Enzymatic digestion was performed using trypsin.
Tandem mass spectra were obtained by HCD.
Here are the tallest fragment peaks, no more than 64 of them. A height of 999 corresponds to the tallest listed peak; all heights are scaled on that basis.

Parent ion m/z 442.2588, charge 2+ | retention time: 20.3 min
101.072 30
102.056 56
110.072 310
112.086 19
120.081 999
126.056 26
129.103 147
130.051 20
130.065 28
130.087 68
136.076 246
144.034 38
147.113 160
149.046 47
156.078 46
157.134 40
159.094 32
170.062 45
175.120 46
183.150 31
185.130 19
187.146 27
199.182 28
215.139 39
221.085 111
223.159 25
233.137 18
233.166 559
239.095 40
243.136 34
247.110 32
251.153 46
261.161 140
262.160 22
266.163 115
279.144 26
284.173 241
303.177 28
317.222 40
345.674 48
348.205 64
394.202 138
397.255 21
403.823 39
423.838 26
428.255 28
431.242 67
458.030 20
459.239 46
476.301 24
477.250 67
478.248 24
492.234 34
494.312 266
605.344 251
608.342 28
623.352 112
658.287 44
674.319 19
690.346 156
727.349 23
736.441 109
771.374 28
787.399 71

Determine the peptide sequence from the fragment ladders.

Precursor: m/z 442.2588; charge: 2+; neutral mass: 882.503 Da.

y ions read from the C-terminal end; the starting point is water plus a proton (19.018):
y1 147.113: +128.095 = K
y2 284.173: +137.060 = H
y3 397.255: +113.082 = L/I
y4 494.312: +97.057 = P
y5 623.352: +129.040 = E
y6 736.441: +113.089 = L/I
Mass difference, last y ion to MH+: 147.07 = F

The peptide comes out as FLEPIHK, calculated mass 882.496 Da. These steps cannot tell L from I.

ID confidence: 0.99
Explained peaks:
y1	147.113
y2	284.173
y3	397.255
y4	494.312
y5	623.352
y6	736.441
b2	261.161
y1-H2O	129.103
y1-NH3	130.087
y2-H2O	266.163
y4-H2O	476.301
y5-H2O	605.344
y5-H2O 2+	303.177
a2	233.166
int(LE-CO)	215.139
int(LE)	243.136
int(IH)	251.153
int(PIH)	348.205
int(EPIH)	477.250
Imm-E	102.056
Imm-H	110.072
Imm-F	120.081